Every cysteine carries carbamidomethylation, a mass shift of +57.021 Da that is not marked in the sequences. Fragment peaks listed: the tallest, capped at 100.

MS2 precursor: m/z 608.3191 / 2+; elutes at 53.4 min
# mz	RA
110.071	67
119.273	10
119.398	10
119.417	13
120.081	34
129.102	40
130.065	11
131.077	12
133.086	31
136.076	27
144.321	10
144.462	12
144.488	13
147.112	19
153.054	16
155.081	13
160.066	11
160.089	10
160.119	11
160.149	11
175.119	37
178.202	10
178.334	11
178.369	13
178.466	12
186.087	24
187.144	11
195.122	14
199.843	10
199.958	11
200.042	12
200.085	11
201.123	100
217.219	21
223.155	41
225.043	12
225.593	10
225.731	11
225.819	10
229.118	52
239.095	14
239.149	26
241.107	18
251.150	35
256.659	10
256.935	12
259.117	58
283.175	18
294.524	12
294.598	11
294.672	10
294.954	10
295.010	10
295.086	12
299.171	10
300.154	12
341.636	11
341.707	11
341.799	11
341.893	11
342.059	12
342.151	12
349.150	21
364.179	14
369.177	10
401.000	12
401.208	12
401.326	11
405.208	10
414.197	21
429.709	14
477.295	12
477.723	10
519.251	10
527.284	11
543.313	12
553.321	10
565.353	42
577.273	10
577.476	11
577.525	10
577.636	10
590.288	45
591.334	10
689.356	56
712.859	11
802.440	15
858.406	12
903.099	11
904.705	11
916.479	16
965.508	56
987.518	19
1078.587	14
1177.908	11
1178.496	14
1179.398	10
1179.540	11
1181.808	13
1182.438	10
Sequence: DIANIVANSGNK
Estimated confidence: secure
Modifications: none
Molecular formula: C50H86N16O19
Precursor error: -1.5 ppm
Backbone bonds with an ion: 8 of 11
Taxon: Phaffia rhodozyma
Order taken from the database: D1-I2, S9-N11
Peak labels:
201.123 a2
689.356 y7
229.118 b2
590.288 y6
129.102 y1-H2O
414.197 b4
987.518 y10
147.112 y1
916.479 y9
802.440 y8
300.154 b3
527.284 b5
405.208 y4
299.171 internal IAN
519.251 y5

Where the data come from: Sample: Phaffia rhodozyma. The sample: strain: CBS 6938; material: cells; time: 12 h culture; extract: K-ε-GG ubiquitin remnant peptide enrichment. Digestion enzyme: trypsin. Peptides were fragmented with HCD and the spectra were recorded on Q Exactive HF-X.